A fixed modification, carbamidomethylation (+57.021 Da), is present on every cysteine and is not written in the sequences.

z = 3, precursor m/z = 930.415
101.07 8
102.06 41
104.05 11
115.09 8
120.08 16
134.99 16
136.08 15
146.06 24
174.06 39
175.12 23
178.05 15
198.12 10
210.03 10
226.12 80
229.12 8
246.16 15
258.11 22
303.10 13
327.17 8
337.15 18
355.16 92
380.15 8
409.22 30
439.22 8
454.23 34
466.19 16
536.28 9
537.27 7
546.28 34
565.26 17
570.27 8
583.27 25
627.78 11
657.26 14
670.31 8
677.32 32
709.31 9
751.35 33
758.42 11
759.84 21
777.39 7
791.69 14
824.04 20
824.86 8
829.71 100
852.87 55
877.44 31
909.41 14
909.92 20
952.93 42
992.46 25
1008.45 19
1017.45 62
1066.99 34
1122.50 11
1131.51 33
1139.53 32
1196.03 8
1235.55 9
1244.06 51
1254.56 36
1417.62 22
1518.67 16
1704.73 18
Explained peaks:
- 175.12: y1
- 246.16: y2
- 409.22: y3
- 546.28: y4
- 677.32: y5
- 877.44: y7
- 439.22: y7²⁺
- 992.46: y8
- 1139.53: y9
- 570.27: y9²⁺
- 1254.56: y10
- 627.78: y10²⁺
- 1417.62: y11
- 709.31: y11²⁺
- 1518.67: y12
- 759.84: y12²⁺
- 1704.73: y14
- 852.87: y14²⁺
- 909.41: y15²⁺
- 952.93: y16²⁺
- 1017.45: y17²⁺
- 1066.99: y18²⁺
- 1131.51: y19²⁺
- 1244.06: y21²⁺
- 829.71: y21³⁺
- 174.06: b1
- 303.10: b2
- 657.26: b5
- 1122.50: y9-NH3
- 1008.45: y17-H2O²⁺
- 1235.55: y21-NH3²⁺
- 146.06: a1
- 198.12: PQ-CO internal
- 226.12: PQ internal
- 229.12: EV internal
- 258.11: QE internal
- 337.15: EPQ-H2O internal
- 355.16: EPQ internal
- 380.15: TYD internal
- 454.23: PQEV internal
- 583.27: PQEVE internal
- 670.31: PQEVES internal
- 101.07: imm. Q
- 102.06: imm. E
- 104.05: imm. M
- 120.08: imm. F
- 136.08: imm. Y
- 909.92: y15²⁺ M+1
Leading candidate: (ac)-MEPQEVESLGETYDFDSIMHYAR (0.90)
PTMs: acetylation on the N-terminus
Calculated mass: 2788.1996 Da
Explained intensity: 86%
Protein match: Bone morphogenetic protein 1 (BMP1, P13497)
Protein positions: 252-274
Organism: Homo sapiens
Measured neutral mass: 2788.223 Da

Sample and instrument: Organism of origin: Homo sapiens. The digest was prepared with trypsin. Fragmentation | HCD.